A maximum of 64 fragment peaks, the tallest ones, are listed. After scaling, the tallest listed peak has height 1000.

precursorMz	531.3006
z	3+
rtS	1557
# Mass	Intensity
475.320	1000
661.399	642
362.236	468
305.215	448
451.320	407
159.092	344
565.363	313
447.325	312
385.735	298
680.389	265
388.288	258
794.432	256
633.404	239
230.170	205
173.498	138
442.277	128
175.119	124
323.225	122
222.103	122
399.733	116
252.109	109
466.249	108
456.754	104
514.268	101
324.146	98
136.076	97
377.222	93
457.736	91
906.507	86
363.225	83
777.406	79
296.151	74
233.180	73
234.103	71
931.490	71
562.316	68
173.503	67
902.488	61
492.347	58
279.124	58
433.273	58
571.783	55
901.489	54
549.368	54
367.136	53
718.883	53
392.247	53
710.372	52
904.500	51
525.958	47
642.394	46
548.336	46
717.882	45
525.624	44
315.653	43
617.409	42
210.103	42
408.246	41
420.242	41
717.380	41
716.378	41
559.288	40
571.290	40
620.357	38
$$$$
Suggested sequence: [TMTpro]-GIWHNDNK[TMTpro] 99%
Mods: a TMTpro tag on the N-terminus and a TMTpro tag on K8; Matched intensity: 66%; Order not shown by the fragments: none
Marked peaks:
| m/z | ion |
|---|---|
| 451.320 | y1 |
| 565.363 | y2 |
| 680.389 | y3 |
| 794.432 | y4 |
| 931.490 | y5 |
| 466.249 | y5 2+ |
| 559.288 | y6 2+ |
| 362.236 | b1 |
| 475.320 | b2 |
| 661.399 | b3 |
| 399.733 | b4 2+ |
| 456.754 | b5 2+ |
| 514.268 | b6 2+ |
| 571.290 | b7 2+ |
| 548.336 | y2-NH3 |
| 777.406 | y4-NH3 |
| 457.736 | y5-NH3 2+ |
| 447.325 | a2 |
| 633.404 | a3 |
| 525.624 | precursor-NH3 3+ |
| 252.109 | internal-HN |
| 296.151 | internal-WH-CO |
| 324.146 | internal-WH |
| 367.136 | internal-HND |
| 159.092 | imm(W) |
| 305.215 | intact tag |
| 525.958 | precursor-NH3 3+ 13C |

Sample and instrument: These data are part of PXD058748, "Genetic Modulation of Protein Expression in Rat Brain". This sample is of Rattus norvegicus origin. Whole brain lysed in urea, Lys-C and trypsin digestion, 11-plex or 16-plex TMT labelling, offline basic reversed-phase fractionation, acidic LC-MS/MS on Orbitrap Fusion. Sample conditions: material: whole brain. Proteins were proteolysed with trypsin. Precursors were fragmented using HCD; instrument: Orbitrap Fusion.